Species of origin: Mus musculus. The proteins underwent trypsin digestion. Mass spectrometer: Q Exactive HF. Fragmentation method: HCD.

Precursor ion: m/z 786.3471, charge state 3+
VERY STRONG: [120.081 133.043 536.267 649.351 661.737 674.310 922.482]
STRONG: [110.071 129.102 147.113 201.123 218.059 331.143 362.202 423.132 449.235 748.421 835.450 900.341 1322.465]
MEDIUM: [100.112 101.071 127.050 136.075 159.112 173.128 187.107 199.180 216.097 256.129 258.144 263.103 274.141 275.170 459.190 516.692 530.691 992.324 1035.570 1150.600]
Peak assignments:
147.113	y1 +K
275.170	y2 +Q
362.202	y3 +S
449.235	y4 +S
536.267	y5 +S
649.351	y6 +L
748.421	y7 +V
835.450	y8 +S
922.482	y9 +S
1035.570	y10 +I
1150.600	y11 +D
218.059	b2 +C[Carbamidomethyl]G
331.143	b3 +L
900.341	b7
530.691	b8++ +C[Carbamidomethyl]
1322.465	b10 +FD
661.737	b10++
129.102	y1-H2O
258.144	y2-NH3
133.043	a1
159.112	internal-SV-CO
173.128	internal-LS-CO
187.107	internal-SV
201.123	internal-LS
216.097	internal-SQ
256.129	internal-SSV-H2O
263.103	internal-FD
274.141	internal-SSV
423.132	internal-C[Carbamidomethyl]FD
101.071	immonium Q
110.071	immonium H
120.081	immonium F
Matches:
1. C[Carbamidomethyl]GLSH[Carbamidomethyl]QC[Carbamidomethyl]C[Carbamidomethyl]FDISSVLSSSQK (confidence 70%)
Precursor neutral mass: 2356.019 Da